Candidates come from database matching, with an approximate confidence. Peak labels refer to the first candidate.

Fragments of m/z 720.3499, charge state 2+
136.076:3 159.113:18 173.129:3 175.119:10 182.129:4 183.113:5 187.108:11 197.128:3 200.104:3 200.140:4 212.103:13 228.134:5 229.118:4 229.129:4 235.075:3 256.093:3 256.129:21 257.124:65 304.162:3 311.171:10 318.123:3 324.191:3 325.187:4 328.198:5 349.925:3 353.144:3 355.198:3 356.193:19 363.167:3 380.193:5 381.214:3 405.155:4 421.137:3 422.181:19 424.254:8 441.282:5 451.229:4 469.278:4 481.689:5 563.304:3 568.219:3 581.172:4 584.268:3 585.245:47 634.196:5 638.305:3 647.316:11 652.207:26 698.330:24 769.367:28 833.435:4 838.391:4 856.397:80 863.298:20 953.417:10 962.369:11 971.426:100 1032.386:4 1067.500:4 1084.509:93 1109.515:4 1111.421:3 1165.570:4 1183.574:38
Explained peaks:
136.08 immonium Y
175.12 y(1)
200.10 int AQ
200.14 int QV-CO
228.13 int QV
229.12 int LD
229.13 a(3)
257.12 b(3)
318.12 y(2)-NH3
328.20 a(4)
356.19 b(4)
405.16 y(3)-NH3
422.18 y(3)
441.28 a(5)
469.28 b(5)
568.22 y(4)-NH3
585.25 y(4)
647.32 y(11)-H2O++
698.33 y(5)
769.37 y(6)
838.39 y(7)-H2O
856.40 y(7)
953.42 y(8)-H2O
971.43 y(8)
1084.51 y(9)
1165.57 y(10)-H2O
1183.57 y(10)
Suggested sequence: GAQVLDSAIYSC[Carbamidomethyl]R - 99%
Mods: carbamidomethylation on C12; Theoretical neutral mass: 1438.6875 Da; Share of listed intensity explained: 72%; Bond coverage: 9 of 12; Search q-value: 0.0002; Organism: Mus musculus

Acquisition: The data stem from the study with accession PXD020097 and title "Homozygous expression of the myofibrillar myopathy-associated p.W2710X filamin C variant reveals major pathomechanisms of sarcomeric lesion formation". The sample was prepared from Mus musculus. Conditions of this sample: material: soleus muscle fiber sarcoplasm, laser-microdissected; extract: tryptic digest. For digestion, trypsin was used. What were the spectra measured on? Q Exactive.